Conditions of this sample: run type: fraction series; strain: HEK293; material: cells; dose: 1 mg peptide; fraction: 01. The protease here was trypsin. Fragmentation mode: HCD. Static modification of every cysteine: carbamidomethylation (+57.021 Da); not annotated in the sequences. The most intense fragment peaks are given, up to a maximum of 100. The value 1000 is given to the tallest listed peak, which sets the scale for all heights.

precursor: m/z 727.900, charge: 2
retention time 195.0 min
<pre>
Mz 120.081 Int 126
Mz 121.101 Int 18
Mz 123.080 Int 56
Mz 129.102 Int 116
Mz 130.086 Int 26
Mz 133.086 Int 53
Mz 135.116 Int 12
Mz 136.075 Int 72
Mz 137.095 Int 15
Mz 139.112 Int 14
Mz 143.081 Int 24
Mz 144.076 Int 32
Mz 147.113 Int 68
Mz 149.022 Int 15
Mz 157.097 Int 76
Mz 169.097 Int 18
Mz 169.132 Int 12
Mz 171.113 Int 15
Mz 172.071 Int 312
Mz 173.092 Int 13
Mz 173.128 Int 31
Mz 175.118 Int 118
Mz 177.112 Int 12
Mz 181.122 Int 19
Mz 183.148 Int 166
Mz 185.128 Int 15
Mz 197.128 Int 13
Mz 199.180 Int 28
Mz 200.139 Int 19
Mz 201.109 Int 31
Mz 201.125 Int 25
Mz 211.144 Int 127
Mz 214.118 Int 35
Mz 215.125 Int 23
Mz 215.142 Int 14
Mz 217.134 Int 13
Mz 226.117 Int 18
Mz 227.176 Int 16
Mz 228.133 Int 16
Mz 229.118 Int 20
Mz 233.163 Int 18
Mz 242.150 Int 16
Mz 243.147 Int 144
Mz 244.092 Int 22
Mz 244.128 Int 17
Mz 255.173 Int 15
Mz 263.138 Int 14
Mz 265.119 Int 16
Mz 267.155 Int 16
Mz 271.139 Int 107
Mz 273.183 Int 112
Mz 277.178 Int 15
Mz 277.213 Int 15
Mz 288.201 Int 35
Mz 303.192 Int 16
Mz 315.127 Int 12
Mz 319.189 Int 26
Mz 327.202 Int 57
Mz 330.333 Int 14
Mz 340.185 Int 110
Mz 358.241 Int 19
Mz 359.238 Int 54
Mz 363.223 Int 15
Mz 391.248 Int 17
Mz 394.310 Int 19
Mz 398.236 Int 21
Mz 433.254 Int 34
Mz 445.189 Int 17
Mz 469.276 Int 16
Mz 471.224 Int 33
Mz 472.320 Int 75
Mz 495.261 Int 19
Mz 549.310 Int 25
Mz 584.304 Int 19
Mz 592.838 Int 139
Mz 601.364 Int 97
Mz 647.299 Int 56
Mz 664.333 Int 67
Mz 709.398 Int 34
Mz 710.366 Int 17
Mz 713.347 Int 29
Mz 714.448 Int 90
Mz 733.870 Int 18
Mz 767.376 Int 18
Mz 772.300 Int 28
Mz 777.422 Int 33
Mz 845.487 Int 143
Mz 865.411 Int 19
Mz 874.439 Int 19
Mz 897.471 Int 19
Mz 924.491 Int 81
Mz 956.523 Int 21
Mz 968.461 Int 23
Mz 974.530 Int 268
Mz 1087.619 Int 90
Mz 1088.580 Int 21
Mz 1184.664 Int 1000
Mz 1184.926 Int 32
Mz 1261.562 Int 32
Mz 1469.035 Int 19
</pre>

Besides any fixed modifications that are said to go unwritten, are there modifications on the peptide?
Yes, it bears carbamylation on the N-terminus.

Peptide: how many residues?
13 residues.

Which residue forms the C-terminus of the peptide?
Arginine, written R.

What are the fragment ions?
* 175.12 = y1 +R
* 288.20 = y2 +L
* 359.24 = y3 +A
* 472.32 = y4 +I
* 601.36 = y5 +E
* 714.45 = y6 +L
* 845.49 = y7 +M
* 974.53 = y8 +E
* 1087.62 = y9 +L
* 1184.66 = y10 +P
* 592.84 = y10++
* 172.07 = b2 +[Carbamyl]-GA
* 271.14 = b3 +V
* 956.52 = y8-H2O
* 144.08 = a2
* 243.15 = a3
* 169.13 = int VP-CO
* 171.11 = int AV
* 183.15 = int PL-CO
* 185.13 = int IA
* 197.13 = int VP
* 211.14 = int PL
* 340.19 = int PLE
* 471.22 = int PLEM
* 584.30 = int PLEML
* 713.35 = int PLEMLE

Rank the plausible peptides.
- [Carbamyl]-GAVPLEMLEIALR	confident

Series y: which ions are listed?
y1, y2, y3, y4, y5, y6, y7, y8, y9 and y10.

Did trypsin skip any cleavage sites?
No.

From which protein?
Dual specificity protein kinase TTK (TTK, P33981), residues 173 to 185.

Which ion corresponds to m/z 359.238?
The signal at m/z 359.238 corresponds to y3, namely the last 3 residues (ALR), charge 1+.